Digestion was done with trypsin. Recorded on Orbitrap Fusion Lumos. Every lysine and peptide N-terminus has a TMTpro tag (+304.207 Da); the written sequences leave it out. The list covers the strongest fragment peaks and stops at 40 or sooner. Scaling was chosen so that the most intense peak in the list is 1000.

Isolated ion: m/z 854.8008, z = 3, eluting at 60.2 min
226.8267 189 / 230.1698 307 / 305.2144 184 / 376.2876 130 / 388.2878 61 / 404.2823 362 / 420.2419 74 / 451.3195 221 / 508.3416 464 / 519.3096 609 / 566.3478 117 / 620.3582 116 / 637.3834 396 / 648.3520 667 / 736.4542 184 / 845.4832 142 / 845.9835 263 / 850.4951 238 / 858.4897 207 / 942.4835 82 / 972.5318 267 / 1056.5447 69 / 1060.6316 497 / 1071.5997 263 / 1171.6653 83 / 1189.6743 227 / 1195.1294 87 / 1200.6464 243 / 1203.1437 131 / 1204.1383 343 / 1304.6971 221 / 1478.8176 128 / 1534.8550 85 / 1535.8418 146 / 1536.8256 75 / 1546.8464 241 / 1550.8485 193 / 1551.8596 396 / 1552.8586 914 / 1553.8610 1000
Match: DGEMEESKQQLIDK, 90%
Modifications: only the fixed ones
Calculated mass: 2561.3829 Da
Mass error: -0.9 ppm
Cleavages seen: 4 of 13
Measured neutral mass: 2561.381 Da
Order taken from the database: G2-L11
Peak annotations: 305.2144: intact tag | 420.2419: b1 | 451.3195: y1 | 566.3478: y2 | 942.4835: b11++ | 1056.5447: b13++
Further peaks fit a co-eluting peptide: VDEPLNVEGK, 2+, precursor 854.49. Ions: 508.3416: y2 | 519.3096: b2 | 637.3834: y3 | 648.3520: b3 | 736.4542: y4 | 850.4951: y5 | 858.4897: b5 | 972.5318: b6 | 1060.6316: y7 | 1071.5997: b7 | 1189.6743: y8 | 1200.6464: b8 | 1304.6971: y9